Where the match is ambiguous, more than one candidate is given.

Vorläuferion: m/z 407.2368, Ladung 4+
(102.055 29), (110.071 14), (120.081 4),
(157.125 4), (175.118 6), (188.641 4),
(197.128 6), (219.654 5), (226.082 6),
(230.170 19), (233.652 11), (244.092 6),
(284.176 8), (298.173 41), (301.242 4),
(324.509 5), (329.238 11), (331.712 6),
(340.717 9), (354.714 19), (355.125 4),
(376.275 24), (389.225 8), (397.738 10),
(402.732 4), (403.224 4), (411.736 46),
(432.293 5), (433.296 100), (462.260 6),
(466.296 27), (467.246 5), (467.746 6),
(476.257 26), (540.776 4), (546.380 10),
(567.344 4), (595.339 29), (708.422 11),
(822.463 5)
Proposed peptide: [TMT6plex]-VHELNEEIGK[TMT6plex] (99%)
Modified residues: a TMT 6/10/11-plex tag on the N-terminus and a TMT 6/10/11-plex tag on K10
Elemental formula: C66[13C]8H122N16[15N]2O22
Error: -0.6 ppm
Matched intensity: 83%
Protein: LUC7 like 2, pre-mRNA splicing factor (LUC7L2, Q5ZLW7)
Precursor neutral mass: 1624.918 Da
Order not fixed by the main ion series: none
Ions assigned:
ion	m/z
E immonium	102.055
H immonium	110.071
y_1 2+	188.641
internal NE-H2O	226.082
cleaved tag	230.170
b_2 2+	233.652
internal NE	244.092
b_3 2+	298.173
a_1	301.242
b_1	329.238
b_4 2+	354.714
y_1	376.275
y_5 2+	402.732
b_5-NH3 2+	403.224
b_5 2+	411.736
y_2	433.296
b_2	466.296
b_6-NH3 2+	467.746
b_6 2+	476.257
b_7 2+	540.776
y_3	546.380
a_3	567.344
b_3	595.339
b_4	708.422
b_5	822.463

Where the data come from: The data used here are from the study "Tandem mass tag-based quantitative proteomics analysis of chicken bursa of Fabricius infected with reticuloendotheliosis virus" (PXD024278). Source organism: Gallus gallus. Sample conditions: strain: specific-pathogen-free chicken; material: bursa of Fabricius; fraction: 5. Enzymatic digestion was performed using trypsin. For these measurements the instrument was Q Exactive Plus and fragmentation was done by HCD.